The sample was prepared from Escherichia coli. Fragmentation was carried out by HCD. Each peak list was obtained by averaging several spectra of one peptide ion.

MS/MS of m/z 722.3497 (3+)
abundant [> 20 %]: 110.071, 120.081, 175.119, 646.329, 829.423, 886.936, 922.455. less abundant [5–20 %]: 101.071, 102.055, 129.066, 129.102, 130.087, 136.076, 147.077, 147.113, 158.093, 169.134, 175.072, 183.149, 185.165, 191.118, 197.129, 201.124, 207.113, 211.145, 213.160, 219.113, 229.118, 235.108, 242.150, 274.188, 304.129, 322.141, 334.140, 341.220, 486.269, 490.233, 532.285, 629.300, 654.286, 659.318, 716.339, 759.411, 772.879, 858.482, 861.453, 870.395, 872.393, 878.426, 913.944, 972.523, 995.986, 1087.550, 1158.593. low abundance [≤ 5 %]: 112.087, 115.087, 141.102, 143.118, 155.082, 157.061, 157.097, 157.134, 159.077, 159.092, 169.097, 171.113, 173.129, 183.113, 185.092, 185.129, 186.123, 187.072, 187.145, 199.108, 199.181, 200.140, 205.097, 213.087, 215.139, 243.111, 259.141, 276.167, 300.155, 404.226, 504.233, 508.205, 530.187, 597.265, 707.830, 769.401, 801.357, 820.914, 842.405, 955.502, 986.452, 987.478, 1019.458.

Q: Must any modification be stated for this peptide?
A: Yes - a sodium ion in place of a proton on D5.

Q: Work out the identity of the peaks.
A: 175.12 y(1) +R, 276.17 y(2) +T, 404.23 y(3) +Q, 532.29 y(4) +Q, 646.33 y(5) +N, 759.41 y(6) +I, 858.48 y(7) +V, 972.52 y(8) +N, 1087.55 y(9) +D, 1158.59 y(10) +A, 886.94 y(15)^2+, 922.46 y(16)^2+ +A, 175.07 b(2) +SS, 322.14 b(3) +F, 530.19 b(5) +AD[Cation:Na], 870.40 b(8) +ILN, 504.23 b(9)^2+ +H, 597.27 b(11)^2+ +AD, 654.29 b(12)^2+ +N, 158.09 y(1)-NH3, 259.14 y(2)-NH3, 629.30 y(5)-NH3, 955.50 y(8)-NH3, 878.43 y(15)-NH3^2+, 913.94 y(16)-NH3^2+, 157.06 b(2)-H2O, 304.13 b(3)-H2O, 147.08 a(2), 842.41 a(8), 159.08 int AD-CO, 185.17 int VI-CO, 187.07 int AD, 191.12 int FA-CO, 207.11 int SF-CO, 213.16 int VI, 219.11 int FA, 235.11 int SF, 243.11 int NQ, 341.22 int ILN, 101.07 immonium Q, 110.07 immonium H, 112.09 immonium R-NH3, 120.08 immonium F

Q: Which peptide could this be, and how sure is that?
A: SSFADILNHADNVINQQTR, carrying a sodium ion in place of a proton (+21.982 Da) at an undetermined site
Match probability: 99%

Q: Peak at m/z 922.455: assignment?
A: What appears at m/z 922.455 is y(16)^2+, namely the last 16 residues (ADILNHADNVINQQTR), charge 2+.

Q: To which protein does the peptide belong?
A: Soluble pyridine nucleotide transhydrogenase (sthA, P27306), residues 81 to 99.